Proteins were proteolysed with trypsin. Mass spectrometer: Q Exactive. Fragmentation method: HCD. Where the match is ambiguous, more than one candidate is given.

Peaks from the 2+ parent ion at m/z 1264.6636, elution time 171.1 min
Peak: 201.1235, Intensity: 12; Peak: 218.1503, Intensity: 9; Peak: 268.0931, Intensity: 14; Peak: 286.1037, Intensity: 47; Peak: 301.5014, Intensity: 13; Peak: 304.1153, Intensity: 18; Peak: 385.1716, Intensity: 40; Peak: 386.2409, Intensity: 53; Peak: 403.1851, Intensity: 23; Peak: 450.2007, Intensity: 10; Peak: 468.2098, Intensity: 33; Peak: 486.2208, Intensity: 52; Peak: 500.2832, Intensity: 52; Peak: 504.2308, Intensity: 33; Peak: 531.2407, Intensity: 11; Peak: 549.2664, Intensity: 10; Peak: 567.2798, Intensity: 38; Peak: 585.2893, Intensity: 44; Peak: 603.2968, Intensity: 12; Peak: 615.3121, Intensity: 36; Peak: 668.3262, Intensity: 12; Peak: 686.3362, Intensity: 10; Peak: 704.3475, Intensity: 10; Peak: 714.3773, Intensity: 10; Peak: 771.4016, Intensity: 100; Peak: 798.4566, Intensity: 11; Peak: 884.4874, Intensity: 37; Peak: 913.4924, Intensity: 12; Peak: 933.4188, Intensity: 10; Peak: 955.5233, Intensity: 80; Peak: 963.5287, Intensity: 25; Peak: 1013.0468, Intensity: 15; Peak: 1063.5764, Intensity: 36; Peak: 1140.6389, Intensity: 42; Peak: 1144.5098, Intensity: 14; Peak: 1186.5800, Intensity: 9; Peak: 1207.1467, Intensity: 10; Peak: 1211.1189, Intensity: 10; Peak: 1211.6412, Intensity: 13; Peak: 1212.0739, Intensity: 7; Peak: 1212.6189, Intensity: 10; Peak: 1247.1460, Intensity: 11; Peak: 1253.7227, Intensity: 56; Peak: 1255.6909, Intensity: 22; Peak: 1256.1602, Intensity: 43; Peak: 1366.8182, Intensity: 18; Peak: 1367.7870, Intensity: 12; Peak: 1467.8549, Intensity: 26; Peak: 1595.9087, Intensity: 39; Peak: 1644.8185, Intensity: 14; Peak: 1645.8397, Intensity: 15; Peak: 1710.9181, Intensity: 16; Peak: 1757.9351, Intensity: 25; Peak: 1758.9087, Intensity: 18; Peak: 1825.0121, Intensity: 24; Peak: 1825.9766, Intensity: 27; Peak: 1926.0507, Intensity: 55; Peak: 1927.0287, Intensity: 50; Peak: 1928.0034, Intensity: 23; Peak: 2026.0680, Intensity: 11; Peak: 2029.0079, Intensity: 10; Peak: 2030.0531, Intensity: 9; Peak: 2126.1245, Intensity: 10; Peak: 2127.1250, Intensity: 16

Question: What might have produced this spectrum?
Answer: DSTVTVTNDGATILK[+57.0215]AIGVDNPAAK, probability 0.90

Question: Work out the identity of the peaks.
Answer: 218.1503: y2; 386.2409: y4; 500.2832: y5; 615.3121: y6; 714.3773: y7; 771.4016: y8; 884.4874: y9; 955.5233: y10; 1140.6389: y11; 1253.7227: y12; 1366.8182: y13; 1467.8549: y14; 1595.9087: y16; 798.4566: y16^2; 1710.9181: y17; 1825.0121: y18; 1926.0507: y19; 963.5287: y19^2; 1013.0468: y20^2; 2126.1245: y21; 1063.5764: y21^2; 1207.1467: y24^2; 304.1153: b3; 403.1851: b4; 504.2308: b5; 603.2968: b6; 704.3475: b7; 933.4188: b9; 1644.8185: b16; 1757.9351: b17; 201.1235: y2-17; 286.1037: b3-18; 385.1716: b4-18; 486.2208: b5-18; 585.2893: b6-18; 686.3362: b7-18; 1144.5098: b12-18; 1256.1602: parent-17^2; 2127.1250: y21 13C

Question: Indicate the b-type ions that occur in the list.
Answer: b3, b4, b5, b6, b7, b9, b16 and b17.